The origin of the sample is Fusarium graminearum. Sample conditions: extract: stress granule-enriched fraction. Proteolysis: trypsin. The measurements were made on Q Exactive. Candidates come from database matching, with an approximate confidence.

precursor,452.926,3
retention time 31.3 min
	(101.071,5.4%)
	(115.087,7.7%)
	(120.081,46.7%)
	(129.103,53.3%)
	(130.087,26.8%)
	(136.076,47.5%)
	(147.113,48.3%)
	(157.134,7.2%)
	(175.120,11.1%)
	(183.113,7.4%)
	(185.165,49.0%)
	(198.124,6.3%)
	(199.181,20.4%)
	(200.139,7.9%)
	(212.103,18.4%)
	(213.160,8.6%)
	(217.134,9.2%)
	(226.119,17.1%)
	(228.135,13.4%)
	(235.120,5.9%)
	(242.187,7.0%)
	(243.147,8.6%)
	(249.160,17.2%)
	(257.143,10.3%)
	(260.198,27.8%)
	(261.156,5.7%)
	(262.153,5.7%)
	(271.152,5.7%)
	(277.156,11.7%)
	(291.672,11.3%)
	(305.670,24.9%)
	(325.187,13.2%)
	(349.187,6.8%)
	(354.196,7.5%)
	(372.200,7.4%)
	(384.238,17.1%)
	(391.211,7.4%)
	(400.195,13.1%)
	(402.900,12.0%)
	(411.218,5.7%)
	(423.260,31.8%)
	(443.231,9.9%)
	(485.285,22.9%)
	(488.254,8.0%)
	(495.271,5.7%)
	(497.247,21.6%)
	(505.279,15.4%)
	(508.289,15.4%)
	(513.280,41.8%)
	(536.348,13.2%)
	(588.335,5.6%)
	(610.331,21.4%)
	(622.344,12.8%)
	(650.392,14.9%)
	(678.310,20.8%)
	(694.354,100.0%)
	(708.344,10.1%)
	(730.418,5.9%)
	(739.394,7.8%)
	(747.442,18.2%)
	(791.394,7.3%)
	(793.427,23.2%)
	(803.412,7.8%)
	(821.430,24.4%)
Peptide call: LNREPPNIYLK (99%)
Molecular formula: C62H101N17O17
Theoretical neutral mass: 1355.7561 Da
Bond coverage: 10 of 10
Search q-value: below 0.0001
From protein: Uncharacterized protein (FUG_LOCUS89403, A0A2H3HL50)
Ion assignments:
129.103 y1-H2O
147.113 y1
136.076 Y immonium
513.280 b4
423.260 y3
260.198 y2
130.087 y1-NH3
305.670 b5++
821.430 b7
485.285 a4
497.247 internal NREP
610.331 b5
747.442 y6
384.238 b3
650.392 y5
228.135 b2
536.348 y4
325.187 y8+++
400.195 internal NRE
622.344 y10++
257.143 b4++
488.254 internal PNIY
200.139 a2
803.412 b7-H2O
354.196 b6++
242.187 y2-H2O
730.418 y6-NH3
495.271 b4-H2O
411.218 b7++